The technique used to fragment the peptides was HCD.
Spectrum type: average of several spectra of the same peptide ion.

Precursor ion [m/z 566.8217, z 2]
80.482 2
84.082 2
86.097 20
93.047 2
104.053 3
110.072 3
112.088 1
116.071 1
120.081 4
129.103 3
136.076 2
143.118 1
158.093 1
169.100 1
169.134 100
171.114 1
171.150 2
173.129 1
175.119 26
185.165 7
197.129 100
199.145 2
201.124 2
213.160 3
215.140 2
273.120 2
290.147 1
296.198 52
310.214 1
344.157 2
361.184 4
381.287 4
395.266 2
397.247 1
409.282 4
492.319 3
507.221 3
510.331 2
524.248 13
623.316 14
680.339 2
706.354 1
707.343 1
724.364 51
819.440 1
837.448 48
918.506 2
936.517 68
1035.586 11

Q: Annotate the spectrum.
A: y1 +R = 175.12, y2 +D = 290.15, y3 +A = 361.18, y4 +Y = 524.25, y5 +V = 623.32, y6 +T = 724.36, y7 +I = 837.45, y8 +V = 936.52, y9 +V = 1035.59, b2 +PV = 197.13, b3 +V = 296.20, b4 +I = 409.28, b5 +T = 510.33, y1-17 = 158.09, y2-17 = 273.12, y3-17 = 344.16, y4-17 = 507.22, y6-18 = 706.35, y6-17 = 707.34, y7-18 = 819.44, y8-18 = 918.51, b5-18 = 492.32, a2 = 169.13, a4 = 381.29, internal VV-28 = 171.15, internal TV-28 = 173.13, internal VI-28 = 185.17, internal VV = 199.15, internal TV = 201.12, internal VI = 213.16, internal IT = 215.14, immonium L/I = 86.10, immonium R-17 = 112.09, immonium Y = 136.08

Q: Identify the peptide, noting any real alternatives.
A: PVVITVYADR (0.99)

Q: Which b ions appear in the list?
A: b2, b3, b4 and b5.

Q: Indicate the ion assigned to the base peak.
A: m/z 169.134 is due to a2, that is, the first 2 residues (PV), charge 1+, minus CO.

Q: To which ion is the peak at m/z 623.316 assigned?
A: The peak at m/z 623.316 is assigned to y5, which represents the last 5 residues (VYADR), charge 1+.